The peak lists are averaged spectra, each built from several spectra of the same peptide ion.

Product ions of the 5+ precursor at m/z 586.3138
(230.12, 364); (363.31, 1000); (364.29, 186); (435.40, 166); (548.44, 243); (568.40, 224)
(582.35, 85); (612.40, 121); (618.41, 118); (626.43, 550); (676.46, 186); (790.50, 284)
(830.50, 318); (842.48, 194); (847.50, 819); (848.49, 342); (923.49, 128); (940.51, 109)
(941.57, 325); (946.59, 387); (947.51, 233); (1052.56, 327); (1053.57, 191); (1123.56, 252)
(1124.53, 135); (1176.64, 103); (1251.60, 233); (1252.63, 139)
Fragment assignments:
- y3, 363.31
- y6, 676.46
- y7, 790.50
- y8, 847.50
- y9, 946.59
- b8, 923.49
- b9, 1052.56
- b10, 1123.56
- b11, 1251.60
- b11^2, 626.43
- y3 iso1, 364.29
- y8 iso1, 848.49
- y9 iso1, 947.51
- b9 iso1, 1053.57
- b10 iso1, 1124.53
- b11 iso1, 1252.63
Shortlist: {"LDANL[Label:13C(6)]KDFEAQLASTETQVGNELAPL[Label:13C(6)]K": "90%"}
Molecular formula: C115[13C]12H207N33O45
Calculated monoisotopic mass: 2926.5326 Da
Intensity explained: 69%
Bonds covered: 9 of 26
Order taken from the database: L1-F8, L12-Q18, E22-A24, P25-K27

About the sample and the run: Sampled organism(s): Escherichia coli. MS2 fragmentation method: HCD. The fragment scans are low resolution (about ±0.5 m/z).